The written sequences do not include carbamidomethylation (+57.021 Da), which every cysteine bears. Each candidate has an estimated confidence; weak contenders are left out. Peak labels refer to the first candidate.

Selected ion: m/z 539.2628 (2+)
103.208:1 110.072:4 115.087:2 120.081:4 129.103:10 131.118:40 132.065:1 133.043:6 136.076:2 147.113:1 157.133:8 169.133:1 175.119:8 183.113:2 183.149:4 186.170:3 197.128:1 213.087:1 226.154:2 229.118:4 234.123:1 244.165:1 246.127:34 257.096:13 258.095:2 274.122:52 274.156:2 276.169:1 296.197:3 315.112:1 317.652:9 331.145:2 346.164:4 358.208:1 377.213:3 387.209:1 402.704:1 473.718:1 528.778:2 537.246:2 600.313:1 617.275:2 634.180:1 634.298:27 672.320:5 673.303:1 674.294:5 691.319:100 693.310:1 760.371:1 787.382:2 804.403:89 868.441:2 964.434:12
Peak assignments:
y(1) +R	175.119
y(2) +T	276.169
y(3) +T	377.213
y(4) +C	537.246
y(5) +P	634.298
y(5)++	317.652
y(6) +G	691.319
y(6)++	346.164
y(7) +I	804.403
y(7)++	402.704
y(8) +C	964.434
b(2) +LC	274.122
b(3) +I	387.209
y(5)-NH3	617.275
y(6)-H2O	673.303
y(6)-NH3	674.294
y(7)-NH3	787.382
y(8)-H2O++	473.718
a(2)	246.127
GPC internal	315.112
CIG internal	331.145
Imm-C(cam)	133.043
Ranked matches:
1. LCIGPCTTR (0.99)
Modifications: only the fixed ones | Explained intensity: 74% | Precursor neutral mass: 1076.511 Da

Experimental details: Digest: trypsin. Spectra were acquired on Q Exactive.